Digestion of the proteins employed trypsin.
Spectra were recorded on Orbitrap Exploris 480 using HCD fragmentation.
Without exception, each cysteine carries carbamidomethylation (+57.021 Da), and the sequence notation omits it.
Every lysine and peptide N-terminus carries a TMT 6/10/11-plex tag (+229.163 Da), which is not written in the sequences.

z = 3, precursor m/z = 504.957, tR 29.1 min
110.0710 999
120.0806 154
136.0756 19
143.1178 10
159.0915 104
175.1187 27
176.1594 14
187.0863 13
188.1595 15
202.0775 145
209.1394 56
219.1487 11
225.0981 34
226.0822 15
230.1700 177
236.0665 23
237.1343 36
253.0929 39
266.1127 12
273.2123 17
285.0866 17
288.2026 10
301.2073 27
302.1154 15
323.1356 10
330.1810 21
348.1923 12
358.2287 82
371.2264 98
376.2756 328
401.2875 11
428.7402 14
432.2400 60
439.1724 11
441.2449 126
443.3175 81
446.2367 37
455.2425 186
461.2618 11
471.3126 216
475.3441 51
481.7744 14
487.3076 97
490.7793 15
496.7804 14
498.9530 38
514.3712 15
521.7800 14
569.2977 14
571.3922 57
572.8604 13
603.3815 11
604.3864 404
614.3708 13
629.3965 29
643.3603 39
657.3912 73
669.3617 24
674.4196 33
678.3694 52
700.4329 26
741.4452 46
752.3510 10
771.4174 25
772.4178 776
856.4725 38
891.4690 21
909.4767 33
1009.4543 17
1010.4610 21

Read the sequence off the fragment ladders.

The precursor at m/z 504.957, charge 3+, has a neutral mass of 1511.849 Da.

Here is the y series, read from the C-terminus and starting from water plus a proton (19.018):
y1 376.2756: +357.2578 = K(+229.16)
y3 604.3864: +228.1108 = possibly D + L/I, or E + V, or M + P (order not shown)
y4 741.4452: +137.0588 = H
y5 856.4725: +115.0273 = D
Remaining mass between the last y ion and MH+: 656.38 = a gap, not read here

Starting from a proton (1.007), the b series reads from the N-terminus:
b1 301.2073: +300.2000 = A with the terminal +229.16
b2 358.2287: +57.0214 = G
b3 471.3126: +113.0839 = L/I
b4 657.3912: +186.0786 = W
b5 772.4178: +115.0266 = D
b6 909.4767: +137.0589 = H
From the final b ion to the whole peptide (MH+ minus water): 585.37 = a gap, not read here

These singly charged ions give only part of the sequence: AGLWDH[gap 228.1108]K. L = Leu or Ile.

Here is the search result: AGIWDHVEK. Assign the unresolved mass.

VE weighs 228.111, for the gap of 228.1108.
Total: 1511.850 Da calculated, 1511.849 Da from the precursor.

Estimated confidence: confident, 99%
Labelled peaks: {"imm. H": 110.07, "b5": 772.42, "y3": 604.39, "y1": 376.28, "b3": 471.31, "b6++": 455.24, "whole tag": 230.17, "imm. W": 159.09, "y4++": 371.23, "y2-H2O": 487.31, "b2": 358.23, "a3": 443.32, "b4": 657.39, "internal-HV-CO": 209.14, "y4": 741.45, "internal-DH": 253.09, "y5": 856.47, "prec-H2O+++": 498.95, "b6-H2O++": 446.24, "internal-HV": 237.13, "internal-DH-CO": 225.10, "b6": 909.48, "a4": 629.40, "b1": 301.21, "b6-H2O": 891.47, "a1": 273.21, "internal-WD": 302.12, "y5++": 428.74, "b8++": 569.30, "y6++": 521.78, "internal-WDH": 439.17}